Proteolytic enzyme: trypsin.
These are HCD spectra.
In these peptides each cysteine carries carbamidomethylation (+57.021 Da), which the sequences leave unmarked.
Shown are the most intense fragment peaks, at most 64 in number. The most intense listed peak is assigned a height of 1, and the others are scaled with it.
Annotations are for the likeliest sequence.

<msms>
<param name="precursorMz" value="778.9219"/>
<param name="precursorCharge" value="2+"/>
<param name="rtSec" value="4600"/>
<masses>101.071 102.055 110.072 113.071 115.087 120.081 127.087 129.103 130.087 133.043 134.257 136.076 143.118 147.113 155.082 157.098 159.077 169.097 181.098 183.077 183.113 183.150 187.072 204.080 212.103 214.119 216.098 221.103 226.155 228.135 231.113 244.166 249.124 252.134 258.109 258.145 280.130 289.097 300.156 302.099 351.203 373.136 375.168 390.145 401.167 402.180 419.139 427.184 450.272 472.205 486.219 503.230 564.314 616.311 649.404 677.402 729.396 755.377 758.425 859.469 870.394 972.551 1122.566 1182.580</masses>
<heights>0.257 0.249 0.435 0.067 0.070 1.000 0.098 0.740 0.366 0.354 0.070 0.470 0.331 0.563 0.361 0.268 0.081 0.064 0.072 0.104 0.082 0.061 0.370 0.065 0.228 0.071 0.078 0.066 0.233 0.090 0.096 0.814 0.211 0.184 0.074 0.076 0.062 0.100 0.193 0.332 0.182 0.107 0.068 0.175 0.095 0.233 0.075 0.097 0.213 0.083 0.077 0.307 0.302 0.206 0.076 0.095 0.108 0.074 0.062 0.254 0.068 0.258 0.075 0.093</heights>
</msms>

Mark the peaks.
Imm-Q at 101.071 | Imm-E at 102.055 | a2 at 129.103 | y1-NH3 at 130.087 | Imm-C(cam) at 133.043 | y1 at 147.113 | b2 at 157.098 | y2-H2O at 226.155 | y2 at 244.166 | a3 at 258.145 | int(DAL) at 300.156 | int(GED) at 302.099 | int(GEDA) at 373.136 | int(LTC) at 375.168 | int(TCQ) at 390.145 | b4 at 401.167 | int(CQL) at 402.180 | b5 at 472.205 | int(LTCQ) at 503.230 | y13++ at 729.396 | y6 at 758.425 | y7 at 859.469 | y8 at 972.551 | b11-H2O at 1182.580

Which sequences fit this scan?
VGEDALLTCQLLPK
Assignment confidence: confident, 99%

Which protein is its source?
Butyrophilin-like protein 2 (Btnl2, O70355), residues 42 to 55.

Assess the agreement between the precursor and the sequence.
Using the theoretical m/z of 778.9213, one obtains an error of +0.8 ppm.

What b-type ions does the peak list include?
b2, b4 and b5.